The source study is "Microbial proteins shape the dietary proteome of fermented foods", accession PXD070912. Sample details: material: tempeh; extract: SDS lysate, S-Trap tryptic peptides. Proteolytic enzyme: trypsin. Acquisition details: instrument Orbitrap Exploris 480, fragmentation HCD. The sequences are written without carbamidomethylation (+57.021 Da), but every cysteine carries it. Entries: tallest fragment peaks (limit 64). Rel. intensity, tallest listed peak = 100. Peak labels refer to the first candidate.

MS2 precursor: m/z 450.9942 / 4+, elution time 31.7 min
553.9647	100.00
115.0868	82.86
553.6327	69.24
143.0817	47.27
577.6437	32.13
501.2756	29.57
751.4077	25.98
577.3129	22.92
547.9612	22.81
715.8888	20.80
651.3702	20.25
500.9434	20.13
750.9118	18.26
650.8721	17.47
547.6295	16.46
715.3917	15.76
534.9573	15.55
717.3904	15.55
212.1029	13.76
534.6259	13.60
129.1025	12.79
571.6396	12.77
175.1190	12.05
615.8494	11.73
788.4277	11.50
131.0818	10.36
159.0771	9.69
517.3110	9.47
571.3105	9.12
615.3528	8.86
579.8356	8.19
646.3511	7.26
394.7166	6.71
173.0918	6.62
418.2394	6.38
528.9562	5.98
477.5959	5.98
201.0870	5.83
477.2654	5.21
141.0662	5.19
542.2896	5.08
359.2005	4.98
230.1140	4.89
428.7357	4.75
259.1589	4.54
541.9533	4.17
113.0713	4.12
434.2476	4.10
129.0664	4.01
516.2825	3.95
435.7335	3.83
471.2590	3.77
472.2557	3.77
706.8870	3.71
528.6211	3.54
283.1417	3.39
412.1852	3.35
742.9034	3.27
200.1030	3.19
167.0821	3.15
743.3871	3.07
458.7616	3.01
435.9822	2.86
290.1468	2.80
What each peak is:
mz,ion
115.09,a2
129.07,int AG
131.08,int GT-CO
141.07,int GT-H2O
143.08,b2
159.08,int GT
173.09,int TA
175.12,y1
200.10,b3
201.09,int AE
212.10,int AGT-H2O
230.11,int AGT
259.16,y4(2+)
283.14,b4-H2O
290.15,y2
359.20,y6(2+)
394.72,y7(2+)
418.24,y3
434.25,y12(3+)
458.76,y8(2+)
477.27,y13(3+)
477.60,y13(3+)+i
500.94,y14(3+)
501.28,y14(3+)+i
517.31,y4
534.63,y15(3+)
534.96,y15(3+)+i
553.63,y16(3+)
553.96,y16(3+)+i
577.31,y17(3+)
577.64,y17(3+)+i
579.84,y10(2+)
615.35,y11(2+)
615.85,y11(2+)+i
646.35,y5
650.87,y12(2+)
651.37,y12(2+)+i
715.39,y13(2+)
715.89,y13(2+)+i
717.39,y6
750.91,y14(2+)
751.41,y14(2+)+i
788.43,y7
Candidates, best first:
- AAGTAEAAKNKAAEVKDR: confident, 99%
Modified residues: none; Molecular formula: C74H129N25O27; Cleavages seen: 16 of 17; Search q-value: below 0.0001